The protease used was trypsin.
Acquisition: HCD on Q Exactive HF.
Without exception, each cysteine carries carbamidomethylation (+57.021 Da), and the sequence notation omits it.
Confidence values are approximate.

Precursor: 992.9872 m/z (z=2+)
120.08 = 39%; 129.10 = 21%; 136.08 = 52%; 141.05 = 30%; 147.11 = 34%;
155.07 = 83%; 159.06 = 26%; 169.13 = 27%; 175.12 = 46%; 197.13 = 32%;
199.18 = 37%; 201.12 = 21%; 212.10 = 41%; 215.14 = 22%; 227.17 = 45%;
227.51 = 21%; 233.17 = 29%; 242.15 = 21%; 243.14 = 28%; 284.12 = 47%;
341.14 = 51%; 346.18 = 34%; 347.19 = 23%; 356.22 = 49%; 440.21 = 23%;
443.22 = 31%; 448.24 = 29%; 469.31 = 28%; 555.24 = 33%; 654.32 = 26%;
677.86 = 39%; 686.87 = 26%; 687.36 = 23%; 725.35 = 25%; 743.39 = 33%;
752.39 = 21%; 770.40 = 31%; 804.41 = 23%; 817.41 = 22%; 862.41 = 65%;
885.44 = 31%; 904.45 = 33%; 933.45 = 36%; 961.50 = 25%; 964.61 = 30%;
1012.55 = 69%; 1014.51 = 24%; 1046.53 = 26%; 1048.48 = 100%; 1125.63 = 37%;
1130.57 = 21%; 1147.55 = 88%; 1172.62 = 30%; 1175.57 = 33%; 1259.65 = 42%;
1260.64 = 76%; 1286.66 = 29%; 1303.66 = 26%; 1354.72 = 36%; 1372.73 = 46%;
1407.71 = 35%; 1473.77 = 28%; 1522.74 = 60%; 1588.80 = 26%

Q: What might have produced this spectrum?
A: LSYVDFLVYDVLDMHR
Est. probability: 90%
Also possible: none

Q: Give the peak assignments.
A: 175.12: y1 | 443.22: y3 | 770.40: y6 | 885.44: y7 | 1048.48: y8 | 1147.55: y9 | 1260.64: y10 | 1407.71: y11 | 1522.74: y12 | 201.12: b2 | 725.35: b6 | 752.39: y6-H2O | 346.18: b3-H2O | 120.08: Imm-F | 136.08: Imm-Y